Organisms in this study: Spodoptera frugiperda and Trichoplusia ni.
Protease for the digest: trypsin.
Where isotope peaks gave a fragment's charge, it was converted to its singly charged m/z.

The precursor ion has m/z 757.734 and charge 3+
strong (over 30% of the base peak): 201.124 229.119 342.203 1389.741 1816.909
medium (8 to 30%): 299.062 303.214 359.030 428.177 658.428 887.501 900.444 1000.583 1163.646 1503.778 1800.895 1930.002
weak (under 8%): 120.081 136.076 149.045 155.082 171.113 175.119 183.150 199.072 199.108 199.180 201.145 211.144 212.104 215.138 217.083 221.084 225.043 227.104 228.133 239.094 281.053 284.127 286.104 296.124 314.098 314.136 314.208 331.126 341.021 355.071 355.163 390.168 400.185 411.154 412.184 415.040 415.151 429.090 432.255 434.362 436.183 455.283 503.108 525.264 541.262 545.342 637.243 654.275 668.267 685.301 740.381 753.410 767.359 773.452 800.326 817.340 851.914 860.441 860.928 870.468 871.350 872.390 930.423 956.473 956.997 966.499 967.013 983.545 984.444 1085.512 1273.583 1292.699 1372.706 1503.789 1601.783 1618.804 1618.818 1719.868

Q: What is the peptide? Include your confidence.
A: DLILPTDNPEYLNDLIEKR (0.99)

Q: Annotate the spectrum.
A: 136.08 [Imm-Y]; 171.11 [internal PT-CO]; 175.12 [y1]; 183.15 [internal LP-CO]; 199.07 [internal TD-H2O]; 199.11 [internal PT]; 201.12 [a2]; 211.14 [internal LP]; 212.10 [internal NP]; 217.08 [internal TD]; 227.10 [internal PE]; 228.13 [internal LN]; 229.12 [b2]; 296.12 [internal PTD-H2O]; 303.21 [y2]; 314.14 [internal PTD]; 314.21 [a3]; 331.13 [internal TDN]; 342.20 [b3]; 390.17 [internal PEY]; 428.18 [internal PTDN]; 432.26 [y3]; 455.28 [b4]; 545.34 [y4]; 654.28 [internal PTDNPE]; 658.43 [y5]; 773.45 [y6]; 851.91 [y14-NH3^2+]; 860.44 [y14^2+]; 870.47 [y7-NH3]; 887.50 [y7]; 900.44 [y15-NH3^2+]; 957.00 [y16-NH3^2+]; 983.55 [y8-NH3]; 1000.58 [y8]; 1163.65 [y9]; 1292.70 [y10]; 1372.71 [y11-NH3]; 1389.74 [y11]; 1503.78 [y12]; 1601.78 [y13-NH3]; 1618.80 [y13]; 1719.87 [y14]; 1816.91 [y15]; 1930.00 [y16]

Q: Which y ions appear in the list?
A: y1, y2, y3, y4, y5, y6, y7, y8, y9, y10, y11, y12, y13, y14, y15 and y16.

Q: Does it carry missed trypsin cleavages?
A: 1, located after K18.

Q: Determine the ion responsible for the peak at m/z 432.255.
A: The ion y3 gives the peak at m/z 432.255; it corresponds to the last 3 residues (EKR), charge 1+.

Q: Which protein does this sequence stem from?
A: Large ribosomal subunit protein uL4m (LOC113497612, A0A7E5VXE2, Trichoplusia ni), residues 185 to 203.